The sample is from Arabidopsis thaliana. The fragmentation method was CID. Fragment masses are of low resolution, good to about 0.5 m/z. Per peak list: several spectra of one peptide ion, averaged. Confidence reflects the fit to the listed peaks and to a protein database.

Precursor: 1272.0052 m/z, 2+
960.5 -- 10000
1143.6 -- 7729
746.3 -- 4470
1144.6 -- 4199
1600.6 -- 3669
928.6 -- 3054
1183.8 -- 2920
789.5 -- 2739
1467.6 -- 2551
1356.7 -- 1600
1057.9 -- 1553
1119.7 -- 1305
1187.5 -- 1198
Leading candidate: [Dimethyl]-SIAEMGEVDEDS[Phospho]ESS[Phospho]AK[Dimethyl]EEEK[Dimethyl] - 0.30; [Dimethyl]-SIAEMGEVDEDSES[Phospho]S[Phospho]AK[Dimethyl]EEEK[Dimethyl] - 0.30; [Dimethyl]-SIAEMGEVDEDS[Phospho]ES[Phospho]SAK[Dimethyl]EEEK[Dimethyl] - 0.25
Too few site-determining ions to place the modification firmly.
What each peak is (best match):
  746.3 b7
  789.5 y6
  960.5 b9
  1057.9 y17 2+
  1187.5 b11-NH3
  1356.7 y11-H3PO4
  1600.6 y13-H3PO4